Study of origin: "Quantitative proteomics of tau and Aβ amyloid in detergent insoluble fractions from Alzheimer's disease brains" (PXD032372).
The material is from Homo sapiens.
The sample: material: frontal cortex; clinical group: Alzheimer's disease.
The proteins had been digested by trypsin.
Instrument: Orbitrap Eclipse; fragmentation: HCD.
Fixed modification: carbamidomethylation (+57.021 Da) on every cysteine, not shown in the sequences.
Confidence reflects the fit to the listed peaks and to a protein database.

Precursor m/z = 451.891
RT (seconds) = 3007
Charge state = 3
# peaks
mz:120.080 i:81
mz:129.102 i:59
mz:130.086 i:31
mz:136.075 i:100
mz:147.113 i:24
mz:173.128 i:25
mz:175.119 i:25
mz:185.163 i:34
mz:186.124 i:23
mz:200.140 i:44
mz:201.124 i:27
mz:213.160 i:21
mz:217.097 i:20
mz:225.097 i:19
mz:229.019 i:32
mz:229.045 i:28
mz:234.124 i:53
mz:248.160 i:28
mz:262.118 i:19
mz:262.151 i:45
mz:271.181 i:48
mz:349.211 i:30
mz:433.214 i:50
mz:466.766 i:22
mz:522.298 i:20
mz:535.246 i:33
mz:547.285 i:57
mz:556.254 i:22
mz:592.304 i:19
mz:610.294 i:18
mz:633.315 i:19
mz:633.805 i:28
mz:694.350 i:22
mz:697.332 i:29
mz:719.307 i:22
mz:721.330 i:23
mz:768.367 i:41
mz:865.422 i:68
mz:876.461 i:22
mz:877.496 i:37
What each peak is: 147.11 -> y_1, 610.29 -> y_4, 697.33 -> y_5, 768.37 -> y_6, 865.42 -> y_7, 433.21 -> y_7(2+), 262.12 -> b_2, 129.10 -> y_1-H2O, 130.09 -> y_1-NH3, 234.12 -> a_2, 556.25 -> int. PASHY, 120.08 -> Imm-F, 136.08 -> Imm-Y
Possible identities:
* NFNLPASHYYK 99%
PTMs: none
Elemental formula: C64H88N16O17
Theoretical neutral mass: 1352.6513 Da
Share of listed intensity explained: 44%
Source protein: Kinase suppressor of Ras 2 (KSR2, Q6VAB6)
Location: 558-568
Neutral mass: 1352.651 Da
Order not fixed by the main ion series: N1-F2, N3-L4, H8-Y10